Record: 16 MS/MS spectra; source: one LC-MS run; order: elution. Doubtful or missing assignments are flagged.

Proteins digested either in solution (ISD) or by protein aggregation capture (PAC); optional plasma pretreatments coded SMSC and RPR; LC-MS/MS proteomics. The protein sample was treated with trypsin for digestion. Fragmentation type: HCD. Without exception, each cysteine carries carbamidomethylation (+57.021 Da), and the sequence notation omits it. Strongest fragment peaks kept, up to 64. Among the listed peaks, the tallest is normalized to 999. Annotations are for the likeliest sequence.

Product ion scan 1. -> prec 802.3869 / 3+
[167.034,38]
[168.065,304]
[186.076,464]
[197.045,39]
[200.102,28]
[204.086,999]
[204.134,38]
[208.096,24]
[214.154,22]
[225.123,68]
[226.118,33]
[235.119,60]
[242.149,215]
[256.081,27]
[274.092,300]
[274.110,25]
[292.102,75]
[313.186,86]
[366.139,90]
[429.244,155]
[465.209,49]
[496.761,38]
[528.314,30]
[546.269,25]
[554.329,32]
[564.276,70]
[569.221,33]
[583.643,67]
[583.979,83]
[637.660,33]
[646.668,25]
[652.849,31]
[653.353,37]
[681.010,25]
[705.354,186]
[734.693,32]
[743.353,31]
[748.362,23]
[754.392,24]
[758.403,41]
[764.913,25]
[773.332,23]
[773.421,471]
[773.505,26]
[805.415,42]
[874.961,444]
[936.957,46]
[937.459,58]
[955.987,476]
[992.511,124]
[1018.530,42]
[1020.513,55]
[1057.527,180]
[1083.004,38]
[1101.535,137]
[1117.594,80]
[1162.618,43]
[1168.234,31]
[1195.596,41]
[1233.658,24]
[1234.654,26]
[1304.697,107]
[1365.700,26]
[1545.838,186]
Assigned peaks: 168.065 [oxonium HexNAc-2H2O]; 186.076 [oxonium HexNAc-H2O]; 200.102 [internal-QA]; 204.086 [oxonium HexNAc]; 204.134 [y2]; 214.154 [a2]; 225.123 [b2-NH3]; 226.118 [internal-PQ]; 235.119 [internal-PH]; 242.149 [b2]; 274.092 [oxonium NeuAc-H2O]; 292.102 [oxonium NeuAc]; 313.186 [b3]; 366.139 [oxonium HexHexNAc]; 429.244 [y4]; 465.209 [internal-PHTE]; 496.761 [y9++]; 528.314 [y5]; 554.329 [b6]; 564.276 [internal-PHTEV]; 583.643 [Y1+++]; 583.979 [Y1+++ isotope]; 652.849 [y13++]; 653.353 [y13++ isotope]; 758.403 [y7]; 773.421 [Y0++]; 874.961 [Y1++]; 992.511 [y9]; 1018.530 [b10]; 1117.594 [b11]; 1162.618 [y11]; 1233.658 [y12]; 1234.654 [y12 isotope]; 1304.697 [y13]; 1545.838 [Y0]
Rank 1: LQAAGLPHT(+859.31)EVPQGK, 90%

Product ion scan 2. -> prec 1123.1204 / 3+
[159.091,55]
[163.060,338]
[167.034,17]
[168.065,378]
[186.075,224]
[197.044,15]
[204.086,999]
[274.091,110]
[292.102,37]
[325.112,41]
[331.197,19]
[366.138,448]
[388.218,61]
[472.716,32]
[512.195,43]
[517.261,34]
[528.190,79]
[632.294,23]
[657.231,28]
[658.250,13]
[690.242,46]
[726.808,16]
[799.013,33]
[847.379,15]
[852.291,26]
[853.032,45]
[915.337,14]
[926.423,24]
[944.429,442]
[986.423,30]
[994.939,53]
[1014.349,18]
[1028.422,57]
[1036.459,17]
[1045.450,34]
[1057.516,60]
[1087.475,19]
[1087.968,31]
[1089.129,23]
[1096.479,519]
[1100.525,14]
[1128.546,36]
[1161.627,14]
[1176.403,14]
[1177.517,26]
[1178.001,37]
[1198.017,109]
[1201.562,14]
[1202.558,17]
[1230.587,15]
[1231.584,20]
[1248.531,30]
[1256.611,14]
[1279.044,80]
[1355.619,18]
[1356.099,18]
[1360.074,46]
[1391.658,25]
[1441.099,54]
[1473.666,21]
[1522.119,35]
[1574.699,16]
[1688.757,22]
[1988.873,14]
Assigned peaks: 159.091 [imm. W]; 168.065 [oxonium HexNAc-2H2O]; 186.075 [oxonium HexNAc-H2O]; 204.086 [oxonium HexNAc]; 331.197 [y3]; 366.138 [oxonium HexHexNAc]; 388.218 [y4]; 472.716 [y9++]; 517.261 [y5]; 528.190 [oxonium Hex2HexNAc]; 632.294 [y6]; 799.013 [Y2+++]; 847.379 [y8]; 853.032 [Y3+++]; 915.337 [b8-NH3]; 926.423 [y9-H2O]; 944.429 [y9]; 994.939 [Y0++]; 1028.422 [b9-NH3]; 1045.450 [b9]; 1057.516 [y10]; 1096.479 [Y1++]; 1128.546 [y11]; 1198.017 [Y2++]; 1256.611 [y12]; 1279.044 [Y3++]; 1360.074 [Y4++]; 1441.099 [Y5++]; 1473.666 [y14]; 1574.699 [y15]; 1688.757 [y16]; 1988.873 [Y0]
Rank 1: WNNTGCQALPSQDEGPSK, glycosylated (about 1378 Da of glycan, composition uncertain), 90%

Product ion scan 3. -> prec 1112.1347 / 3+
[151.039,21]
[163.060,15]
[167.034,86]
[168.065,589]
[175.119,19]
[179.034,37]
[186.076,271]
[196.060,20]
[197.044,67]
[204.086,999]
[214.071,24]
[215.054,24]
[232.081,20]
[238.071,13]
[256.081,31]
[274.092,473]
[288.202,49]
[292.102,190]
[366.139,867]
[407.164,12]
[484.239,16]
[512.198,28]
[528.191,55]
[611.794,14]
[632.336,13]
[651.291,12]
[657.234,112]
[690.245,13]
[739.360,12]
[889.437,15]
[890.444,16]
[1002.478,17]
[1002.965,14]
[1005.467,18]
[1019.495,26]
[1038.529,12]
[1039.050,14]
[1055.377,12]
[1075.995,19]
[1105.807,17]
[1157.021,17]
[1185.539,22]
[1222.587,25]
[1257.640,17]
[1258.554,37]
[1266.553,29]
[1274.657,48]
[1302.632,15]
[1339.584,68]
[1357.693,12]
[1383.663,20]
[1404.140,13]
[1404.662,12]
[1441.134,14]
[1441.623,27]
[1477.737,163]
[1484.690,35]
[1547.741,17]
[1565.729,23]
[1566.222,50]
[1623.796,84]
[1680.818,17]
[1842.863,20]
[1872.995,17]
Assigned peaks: none
Rank 1: none found

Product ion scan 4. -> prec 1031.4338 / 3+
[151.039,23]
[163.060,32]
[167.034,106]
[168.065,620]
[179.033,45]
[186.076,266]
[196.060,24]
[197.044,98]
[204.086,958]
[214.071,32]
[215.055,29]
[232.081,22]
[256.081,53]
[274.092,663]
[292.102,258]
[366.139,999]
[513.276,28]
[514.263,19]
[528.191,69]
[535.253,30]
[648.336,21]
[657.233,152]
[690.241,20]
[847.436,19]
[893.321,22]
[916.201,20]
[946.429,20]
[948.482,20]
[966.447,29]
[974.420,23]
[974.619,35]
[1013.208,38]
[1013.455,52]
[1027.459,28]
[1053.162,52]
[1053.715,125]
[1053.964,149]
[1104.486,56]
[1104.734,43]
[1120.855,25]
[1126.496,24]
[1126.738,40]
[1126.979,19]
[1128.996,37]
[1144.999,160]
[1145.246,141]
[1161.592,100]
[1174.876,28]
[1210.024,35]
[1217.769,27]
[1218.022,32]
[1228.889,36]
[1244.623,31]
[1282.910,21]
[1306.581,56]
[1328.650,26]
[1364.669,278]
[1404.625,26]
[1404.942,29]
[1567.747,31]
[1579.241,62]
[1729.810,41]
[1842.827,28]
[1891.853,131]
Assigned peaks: 168.065 [oxonium HexNAc-2H2O]; 186.076 [oxonium HexNAc-H2O]; 204.086 [oxonium HexNAc]; 366.139 [oxonium HexHexNAc]; 514.263 [b5]; 528.191 [oxonium Hex2HexNAc]; 535.253 [y4]; 648.336 [y5]; 847.436 [y7]; 946.429 [Y4++]; 948.482 [y8]; 1027.459 [Y5++]; 1161.592 [Y0]; 1364.669 [Y1]; 1567.747 [Y2]; 1729.810 [Y3]; 1891.853 [Y4]
Rank 1: NVTAQICIDK, glycosylated (about 1931 Da of glycan, composition uncertain), 90%

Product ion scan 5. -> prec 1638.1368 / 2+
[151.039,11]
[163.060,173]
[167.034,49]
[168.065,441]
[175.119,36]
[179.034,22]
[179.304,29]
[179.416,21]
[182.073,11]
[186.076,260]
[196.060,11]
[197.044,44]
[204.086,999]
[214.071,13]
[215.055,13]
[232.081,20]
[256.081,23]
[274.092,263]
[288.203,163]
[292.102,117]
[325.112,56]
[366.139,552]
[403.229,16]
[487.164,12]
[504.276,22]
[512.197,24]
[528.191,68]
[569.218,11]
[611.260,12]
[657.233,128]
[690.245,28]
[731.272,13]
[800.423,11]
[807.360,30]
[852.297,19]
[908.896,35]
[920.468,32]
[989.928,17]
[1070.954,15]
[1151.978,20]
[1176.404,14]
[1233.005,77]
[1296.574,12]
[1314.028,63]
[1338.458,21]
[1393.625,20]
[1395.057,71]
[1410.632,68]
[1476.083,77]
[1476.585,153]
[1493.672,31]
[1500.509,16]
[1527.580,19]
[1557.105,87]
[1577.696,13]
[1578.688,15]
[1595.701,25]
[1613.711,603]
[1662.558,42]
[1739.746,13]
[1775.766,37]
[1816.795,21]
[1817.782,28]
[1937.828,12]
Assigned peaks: 168.065 [oxonium HexNAc-2H2O]; 175.119 [y1]; 186.076 [oxonium HexNAc-H2O]; 204.086 [oxonium HexNAc]; 288.203 [y2]; 366.139 [oxonium HexHexNAc]; 403.229 [y3]; 504.276 [y4]; 528.191 [oxonium Hex2HexNAc]; 807.360 [Y1++]; 908.896 [Y2++]; 989.928 [Y3++]; 1070.954 [Y4++]; 1151.978 [Y5++]; 1410.632 [Y0]; 1613.711 [Y1]; 1816.795 [Y2]
Rank 1: MSVCTDNVTDLR plus an N-glycan near 1865 Da; its composition is open, 90%

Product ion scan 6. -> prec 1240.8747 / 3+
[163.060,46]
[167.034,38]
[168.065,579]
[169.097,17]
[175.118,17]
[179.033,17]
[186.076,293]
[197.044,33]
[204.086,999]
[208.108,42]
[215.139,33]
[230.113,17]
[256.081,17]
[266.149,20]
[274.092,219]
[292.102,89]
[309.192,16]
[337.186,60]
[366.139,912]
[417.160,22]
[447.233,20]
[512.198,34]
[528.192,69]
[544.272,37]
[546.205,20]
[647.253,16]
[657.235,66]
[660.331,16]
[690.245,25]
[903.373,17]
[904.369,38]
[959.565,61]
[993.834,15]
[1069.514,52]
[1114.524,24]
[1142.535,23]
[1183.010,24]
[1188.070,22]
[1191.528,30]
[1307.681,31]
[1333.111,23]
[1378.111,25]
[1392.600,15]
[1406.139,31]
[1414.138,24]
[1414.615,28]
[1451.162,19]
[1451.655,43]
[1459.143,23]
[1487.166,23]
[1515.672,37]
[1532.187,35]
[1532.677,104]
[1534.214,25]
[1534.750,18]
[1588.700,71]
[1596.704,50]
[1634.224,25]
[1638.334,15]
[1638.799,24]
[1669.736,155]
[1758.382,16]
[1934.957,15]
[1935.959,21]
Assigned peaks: 168.065 [oxonium HexNAc-2H2O]; 175.118 [y1]; 186.076 [oxonium HexNAc-H2O]; 204.086 [oxonium HexNAc]; 215.139 [b2]; 230.113 [internal-QT]; 266.149 [y4++]; 366.139 [oxonium HexHexNAc]; 528.192 [oxonium Hex2HexNAc]; 660.331 [y5]; 1069.514 [Y1++]; 1333.111 [Y4++]; 1414.138 [Y5++]; 1515.672 [b14-H2O]; 1934.957 [Y0]; 1935.959 [Y0 isotope]
Rank 1: TLAGENQTAFEIEELNR with an N-glycan of about 1785 Da, composition not settled, taking the precursor as the M+1 isotope peak, 90%

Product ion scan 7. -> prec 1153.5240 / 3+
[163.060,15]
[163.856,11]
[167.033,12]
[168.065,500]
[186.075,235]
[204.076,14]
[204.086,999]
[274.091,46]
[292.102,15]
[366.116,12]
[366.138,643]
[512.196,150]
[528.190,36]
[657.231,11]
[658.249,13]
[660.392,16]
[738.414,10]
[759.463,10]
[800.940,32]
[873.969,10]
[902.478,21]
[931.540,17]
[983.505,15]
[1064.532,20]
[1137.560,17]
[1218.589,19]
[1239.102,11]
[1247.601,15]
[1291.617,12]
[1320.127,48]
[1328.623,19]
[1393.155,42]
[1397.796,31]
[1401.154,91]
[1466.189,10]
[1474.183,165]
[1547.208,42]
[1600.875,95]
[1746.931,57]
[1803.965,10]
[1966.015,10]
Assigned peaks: 168.065 [oxonium HexNAc-2H2O]; 186.075 [oxonium HexNAc-H2O]; 204.086 [oxonium HexNAc]; 274.091 [oxonium NeuAc-H2O]; 292.102 [oxonium NeuAc]; 366.138 [oxonium HexHexNAc]; 512.196 [oxonium HexHexNAcFuc]; 528.190 [oxonium Hex2HexNAc]; 657.231 [oxonium HexHexNAcNeuAc]; 660.392 [y6]; 738.414 [b8]; 759.463 [y7]; 800.940 [Y1++]; 873.969 [Y1+Fuc++]; 902.478 [Y2++]; 931.540 [y9]; 983.505 [Y3++]; 1064.532 [Y4++]; 1397.796 [Y0]; 1600.875 [Y1]; 1746.931 [Y1+Fuc]; 1803.965 [Y2]; 1966.015 [Y3]
Rank 1: VPGN(+2059.73)VTAVLGETLK selected as M+1, 90%

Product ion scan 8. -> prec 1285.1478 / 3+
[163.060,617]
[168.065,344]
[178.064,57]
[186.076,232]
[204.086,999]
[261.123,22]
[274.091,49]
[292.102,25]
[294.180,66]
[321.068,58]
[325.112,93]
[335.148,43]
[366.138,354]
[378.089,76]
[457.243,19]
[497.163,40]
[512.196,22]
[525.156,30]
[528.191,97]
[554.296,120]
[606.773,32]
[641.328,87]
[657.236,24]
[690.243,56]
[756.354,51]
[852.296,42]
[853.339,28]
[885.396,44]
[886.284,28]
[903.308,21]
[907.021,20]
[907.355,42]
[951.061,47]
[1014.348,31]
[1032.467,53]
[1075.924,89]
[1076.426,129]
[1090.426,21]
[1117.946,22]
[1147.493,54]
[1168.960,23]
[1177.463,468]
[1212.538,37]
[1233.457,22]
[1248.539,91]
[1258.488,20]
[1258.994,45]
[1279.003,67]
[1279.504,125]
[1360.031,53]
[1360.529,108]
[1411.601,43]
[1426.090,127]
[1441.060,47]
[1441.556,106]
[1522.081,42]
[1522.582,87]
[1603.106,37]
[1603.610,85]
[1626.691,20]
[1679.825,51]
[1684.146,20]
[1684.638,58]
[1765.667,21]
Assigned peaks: 168.065 [oxonium HexNAc-2H2O]; 186.076 [oxonium HexNAc-H2O]; 204.086 [oxonium HexNAc]; 261.123 [internal-PY]; 294.180 [y2]; 321.068 [b2]; 366.138 [oxonium HexHexNAc]; 378.089 [b3]; 457.243 [y3]; 497.163 [a4]; 525.156 [b4]; 528.191 [oxonium Hex2HexNAc]; 554.296 [y4]; 641.328 [y5]; 756.354 [y6]; 885.396 [y7]; 886.284 [b7-NH3]; 903.308 [b7]; 907.021 [Y3+++]; 907.355 [Y3+++ isotope]; 1032.467 [y8]; 1075.924 [Y0++]; 1076.426 [Y0++ isotope]; 1147.493 [y9]; 1177.463 [Y1++]; 1248.539 [y10]; 1279.003 [Y2++]; 1279.504 [Y2++ isotope]; 1360.031 [Y3++]; 1360.529 [Y3++ isotope]; 1411.601 [y11]; 1441.060 [Y4++]; 1441.556 [Y4++ isotope]; 1522.081 [Y5++]; 1522.582 [Y5++ isotope]; 1626.691 [y13]
Rank 1: CCGFTNYTDFEDSPYFK, glycosylated (about 1703 Da of glycan, composition uncertain), 90%

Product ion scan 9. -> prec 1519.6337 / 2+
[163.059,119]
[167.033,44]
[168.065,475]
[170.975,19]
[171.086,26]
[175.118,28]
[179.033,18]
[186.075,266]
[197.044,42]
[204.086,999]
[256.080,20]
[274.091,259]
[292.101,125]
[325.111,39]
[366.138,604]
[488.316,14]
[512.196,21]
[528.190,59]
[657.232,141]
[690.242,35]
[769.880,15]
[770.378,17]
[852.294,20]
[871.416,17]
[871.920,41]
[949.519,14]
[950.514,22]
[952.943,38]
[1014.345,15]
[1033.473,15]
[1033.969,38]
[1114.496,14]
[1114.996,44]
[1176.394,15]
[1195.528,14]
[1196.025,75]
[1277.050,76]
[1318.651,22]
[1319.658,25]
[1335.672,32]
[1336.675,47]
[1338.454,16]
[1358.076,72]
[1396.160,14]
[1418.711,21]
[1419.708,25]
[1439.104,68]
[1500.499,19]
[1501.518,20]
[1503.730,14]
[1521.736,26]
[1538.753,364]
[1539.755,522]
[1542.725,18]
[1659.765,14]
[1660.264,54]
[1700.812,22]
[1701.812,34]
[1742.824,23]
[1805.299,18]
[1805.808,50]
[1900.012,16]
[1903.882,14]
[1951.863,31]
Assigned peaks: 168.065 [oxonium HexNAc-2H2O]; 175.118 [y1]; 186.075 [oxonium HexNAc-H2O]; 204.086 [oxonium HexNAc]; 366.138 [oxonium HexHexNAc]; 488.316 [y4]; 528.190 [oxonium Hex2HexNAc]; 769.880 [Y1++]; 770.378 [Y1++ isotope]; 871.416 [Y2++]; 949.519 [y7]; 1033.473 [Y4++]; 1114.496 [Y5++]; 1335.672 [Y0]; 1336.675 [Y0 isotope]; 1538.753 [Y1]; 1539.755 [Y1 isotope]; 1903.882 [Y3]
Rank 1: ANNSWFQSILR, glycosylated (about 1703 Da of glycan, composition uncertain), 90%

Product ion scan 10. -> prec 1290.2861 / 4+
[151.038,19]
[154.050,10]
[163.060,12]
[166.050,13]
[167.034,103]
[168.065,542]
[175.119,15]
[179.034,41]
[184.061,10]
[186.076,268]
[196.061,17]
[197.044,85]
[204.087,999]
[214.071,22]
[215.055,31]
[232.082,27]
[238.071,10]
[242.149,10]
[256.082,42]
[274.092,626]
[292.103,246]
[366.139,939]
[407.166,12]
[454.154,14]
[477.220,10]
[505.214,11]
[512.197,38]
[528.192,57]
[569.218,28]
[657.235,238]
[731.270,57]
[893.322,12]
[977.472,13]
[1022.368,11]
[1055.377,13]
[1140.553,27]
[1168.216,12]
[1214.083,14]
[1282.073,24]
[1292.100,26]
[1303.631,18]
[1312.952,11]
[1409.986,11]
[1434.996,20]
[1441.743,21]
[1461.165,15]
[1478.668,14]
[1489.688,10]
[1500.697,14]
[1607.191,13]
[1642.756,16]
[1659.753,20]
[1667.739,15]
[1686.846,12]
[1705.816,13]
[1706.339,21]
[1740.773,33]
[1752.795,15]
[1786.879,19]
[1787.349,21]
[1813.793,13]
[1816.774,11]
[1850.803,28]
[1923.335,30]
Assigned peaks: none
Rank 1: unassigned

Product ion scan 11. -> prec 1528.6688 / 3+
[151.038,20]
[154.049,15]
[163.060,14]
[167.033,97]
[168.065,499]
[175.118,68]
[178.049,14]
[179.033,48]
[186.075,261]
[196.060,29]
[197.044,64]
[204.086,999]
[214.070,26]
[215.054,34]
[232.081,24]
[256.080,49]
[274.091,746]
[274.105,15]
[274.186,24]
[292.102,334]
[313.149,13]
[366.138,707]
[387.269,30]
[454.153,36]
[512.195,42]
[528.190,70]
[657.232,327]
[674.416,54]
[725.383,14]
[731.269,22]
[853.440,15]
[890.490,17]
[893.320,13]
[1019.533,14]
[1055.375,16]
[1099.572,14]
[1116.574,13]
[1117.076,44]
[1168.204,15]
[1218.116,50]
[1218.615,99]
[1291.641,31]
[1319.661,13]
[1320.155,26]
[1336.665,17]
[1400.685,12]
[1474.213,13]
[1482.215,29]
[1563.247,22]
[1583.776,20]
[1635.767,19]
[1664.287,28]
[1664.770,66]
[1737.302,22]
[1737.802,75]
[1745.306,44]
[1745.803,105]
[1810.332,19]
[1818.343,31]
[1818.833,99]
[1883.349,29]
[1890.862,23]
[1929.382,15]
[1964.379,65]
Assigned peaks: 168.065 [oxonium HexNAc-2H2O]; 175.118 [y1]; 186.075 [oxonium HexNAc-H2O]; 204.086 [oxonium HexNAc]; 274.091 [oxonium NeuAc-H2O]; 274.186 [y2]; 292.102 [oxonium NeuAc]; 313.149 [internal-PTN]; 366.138 [oxonium HexHexNAc]; 387.269 [y3]; 512.195 [oxonium HexHexNAcFuc]; 528.190 [oxonium Hex2HexNAc]; 657.232 [oxonium HexHexNAcNeuAc]; 674.416 [y6]; 725.383 [b7]; 853.440 [b8]; 890.490 [y8]; 1019.533 [y9]; 1099.572 [b10]; 1218.116 [Y1++]; 1218.615 [Y1++ isotope]; 1319.661 [Y2++]; 1320.155 [Y2++ isotope]; 1400.685 [Y3++]
Rank 1: LDAPTNLQFVN(+2350.83)ETDSTVLVR selected as M+1, 90%

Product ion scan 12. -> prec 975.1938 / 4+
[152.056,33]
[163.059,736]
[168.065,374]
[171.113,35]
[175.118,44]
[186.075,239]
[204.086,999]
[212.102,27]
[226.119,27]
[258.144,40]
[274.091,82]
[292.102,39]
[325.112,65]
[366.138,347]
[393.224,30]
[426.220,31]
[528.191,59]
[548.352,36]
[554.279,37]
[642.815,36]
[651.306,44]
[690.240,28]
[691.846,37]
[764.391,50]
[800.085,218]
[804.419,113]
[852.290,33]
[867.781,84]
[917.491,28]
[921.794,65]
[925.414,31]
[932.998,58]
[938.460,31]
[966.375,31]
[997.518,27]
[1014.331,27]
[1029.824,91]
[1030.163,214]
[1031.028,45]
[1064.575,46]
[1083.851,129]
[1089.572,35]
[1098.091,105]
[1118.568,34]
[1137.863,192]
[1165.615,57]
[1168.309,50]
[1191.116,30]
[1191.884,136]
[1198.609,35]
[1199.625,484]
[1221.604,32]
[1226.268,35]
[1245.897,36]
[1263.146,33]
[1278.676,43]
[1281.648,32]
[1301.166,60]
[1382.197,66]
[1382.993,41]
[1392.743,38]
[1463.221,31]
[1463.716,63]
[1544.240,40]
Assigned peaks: 168.065 [oxonium HexNAc-2H2O]; 171.113 [b2]; 175.118 [y1]; 186.075 [oxonium HexNAc-H2O]; 204.086 [oxonium HexNAc]; 258.144 [b3]; 366.138 [oxonium HexHexNAc]; 426.220 [y3]; 528.191 [oxonium Hex2HexNAc]; 554.279 [y4]; 800.085 [Y1+++]; 804.419 [y6]; 867.781 [Y2+++]; 917.491 [y7]; 921.794 [Y3+++]; 1029.824 [Y5+++]; 1030.163 [Y5+++ isotope]; 1064.575 [y8]; 1098.091 [Y0++]; 1165.615 [y9]; 1199.625 [Y1++]; 1278.676 [b12]; 1301.166 [Y2++]; 1382.197 [Y3++]; 1392.743 [y11]; 1463.221 [Y4++]; 1463.716 [Y4++ isotope]; 1544.240 [Y5++]
Rank 1: LGSFEGLVNLTFIHLQHNR carrying about 1703 Da of N-glycan of unsettled composition, 90%

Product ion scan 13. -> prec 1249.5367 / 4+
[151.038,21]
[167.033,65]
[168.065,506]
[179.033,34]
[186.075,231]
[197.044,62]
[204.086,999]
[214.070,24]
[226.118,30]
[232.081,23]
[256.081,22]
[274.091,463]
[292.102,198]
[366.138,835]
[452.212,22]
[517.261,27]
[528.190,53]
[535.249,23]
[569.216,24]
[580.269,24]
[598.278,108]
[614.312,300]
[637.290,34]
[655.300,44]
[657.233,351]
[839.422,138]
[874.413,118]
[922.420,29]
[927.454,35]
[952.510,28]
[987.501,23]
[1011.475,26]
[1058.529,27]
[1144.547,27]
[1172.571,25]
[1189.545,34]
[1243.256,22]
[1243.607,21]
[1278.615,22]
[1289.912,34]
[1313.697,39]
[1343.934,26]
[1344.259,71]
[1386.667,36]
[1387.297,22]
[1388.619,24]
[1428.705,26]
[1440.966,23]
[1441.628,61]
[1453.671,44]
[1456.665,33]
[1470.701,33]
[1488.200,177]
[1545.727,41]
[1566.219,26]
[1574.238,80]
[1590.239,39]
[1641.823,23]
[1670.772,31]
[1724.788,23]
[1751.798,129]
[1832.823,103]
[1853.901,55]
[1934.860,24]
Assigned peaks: 168.065 [oxonium HexNAc-2H2O]; 186.075 [oxonium HexNAc-H2O]; 204.086 [oxonium HexNAc]; 366.138 [oxonium HexHexNAc]; 528.190 [oxonium Hex2HexNAc]; 874.413 [y8]; 927.454 [y18++]; 987.501 [y9]; 1058.529 [y10]; 1313.697 [y13]; 1386.667 [Y0++]; 1428.705 [y14]; 1441.628 [b14-H2O]; 1488.200 [Y1++]; 1641.823 [y16]; 1670.772 [Y3++]; 1751.798 [Y4++]; 1832.823 [Y5++]; 1853.901 [y18]
Rank 1: NISDGFDGIPDNVDAALALPAHSYSGR plus an N-glycan near 2223 Da; its composition is open, 90%

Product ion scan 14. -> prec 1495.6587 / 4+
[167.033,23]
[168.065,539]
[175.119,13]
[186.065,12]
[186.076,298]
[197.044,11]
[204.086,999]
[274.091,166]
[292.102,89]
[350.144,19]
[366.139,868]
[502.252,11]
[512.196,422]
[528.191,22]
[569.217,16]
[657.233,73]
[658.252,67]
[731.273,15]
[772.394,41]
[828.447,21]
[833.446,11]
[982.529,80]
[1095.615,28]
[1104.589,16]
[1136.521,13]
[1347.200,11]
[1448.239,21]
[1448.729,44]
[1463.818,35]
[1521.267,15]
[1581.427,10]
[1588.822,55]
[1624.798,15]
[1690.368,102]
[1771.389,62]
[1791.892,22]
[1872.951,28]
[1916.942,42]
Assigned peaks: 168.065 [oxonium HexNAc-2H2O]; 175.119 [y1]; 186.076 [oxonium HexNAc-H2O]; 204.086 [oxonium HexNAc]; 274.091 [oxonium NeuAc-H2O]; 292.102 [oxonium NeuAc]; 366.139 [oxonium HexHexNAc]; 502.252 [b5]; 512.196 [oxonium HexHexNAcFuc]; 528.191 [oxonium Hex2HexNAc]; 657.233 [oxonium HexHexNAcNeuAc]; 828.447 [b8]; 982.529 [y18++]; 1104.589 [b10]; 1448.239 [Y1++]; 1448.729 [Y1++ isotope]; 1521.267 [Y1+Fuc++]; 1588.822 [y15]; 1624.798 [b16-H2O]
Rank 1: SDSVILNVLYGPDAPTISPLNTSYR plus an N-glycan near 3285 Da; its composition is open, taking the precursor as the M+2 isotope peak, 90%

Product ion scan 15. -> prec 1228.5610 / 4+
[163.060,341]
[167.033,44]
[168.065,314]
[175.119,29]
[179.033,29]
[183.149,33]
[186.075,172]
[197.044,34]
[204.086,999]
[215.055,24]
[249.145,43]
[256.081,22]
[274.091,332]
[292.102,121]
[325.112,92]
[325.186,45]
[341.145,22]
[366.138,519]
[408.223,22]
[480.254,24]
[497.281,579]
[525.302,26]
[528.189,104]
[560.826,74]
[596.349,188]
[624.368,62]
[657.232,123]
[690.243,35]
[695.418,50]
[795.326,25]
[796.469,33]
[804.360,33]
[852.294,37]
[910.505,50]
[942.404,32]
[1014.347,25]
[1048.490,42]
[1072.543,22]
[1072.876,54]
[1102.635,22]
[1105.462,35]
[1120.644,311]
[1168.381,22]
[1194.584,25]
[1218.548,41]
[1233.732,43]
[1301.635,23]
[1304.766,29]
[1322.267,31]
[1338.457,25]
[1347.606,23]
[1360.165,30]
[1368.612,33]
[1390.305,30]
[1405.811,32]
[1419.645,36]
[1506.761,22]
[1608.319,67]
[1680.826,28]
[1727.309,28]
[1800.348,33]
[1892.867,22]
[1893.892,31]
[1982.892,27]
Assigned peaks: 168.065 [oxonium HexNAc-2H2O]; 175.119 [y1]; 186.075 [oxonium HexNAc-H2O]; 204.086 [oxonium HexNAc]; 249.145 [y4++]; 325.186 [internal-PLN]; 341.145 [internal-PQD]; 366.138 [oxonium HexHexNAc]; 480.254 [y4-NH3]; 497.281 [y4]; 525.302 [internal-PLNTV]; 528.189 [oxonium Hex2HexNAc]; 560.826 [y10++]; 596.349 [y5]; 624.368 [internal-PLNTVV]; 695.418 [y6]; 795.326 [b6]; 796.469 [y7]; 910.505 [y8]; 942.404 [b7]; 1072.543 [Y1+++]; 1072.876 [Y1+++ isotope]; 1102.635 [y10-H2O]; 1105.462 [b8]; 1120.644 [y10]; 1218.548 [b9]; 1233.732 [y11]; 1304.766 [y12]; 1405.811 [y13]; 1506.761 [Y0++]; 1608.319 [Y1++]; 1892.867 [b15]
Rank 1: YPQDYQFYIQNFTALPLNTVVPPQR carrying about 1899 Da of N-glycan of unsettled composition, 90%

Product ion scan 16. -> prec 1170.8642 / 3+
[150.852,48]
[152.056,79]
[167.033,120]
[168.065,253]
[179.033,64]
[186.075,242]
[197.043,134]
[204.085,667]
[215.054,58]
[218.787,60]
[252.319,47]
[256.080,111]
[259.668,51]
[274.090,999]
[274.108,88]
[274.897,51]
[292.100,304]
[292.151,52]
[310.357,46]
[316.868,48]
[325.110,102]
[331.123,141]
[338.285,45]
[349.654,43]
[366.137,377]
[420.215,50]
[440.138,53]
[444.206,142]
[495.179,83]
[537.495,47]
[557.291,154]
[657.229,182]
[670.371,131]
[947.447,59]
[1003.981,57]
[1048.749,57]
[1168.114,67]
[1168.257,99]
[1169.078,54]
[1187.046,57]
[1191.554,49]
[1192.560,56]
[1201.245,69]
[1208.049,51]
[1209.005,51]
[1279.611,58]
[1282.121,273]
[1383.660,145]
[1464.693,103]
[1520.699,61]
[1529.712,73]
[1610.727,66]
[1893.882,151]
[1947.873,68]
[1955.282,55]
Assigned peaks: none
Rank 1: no reliable match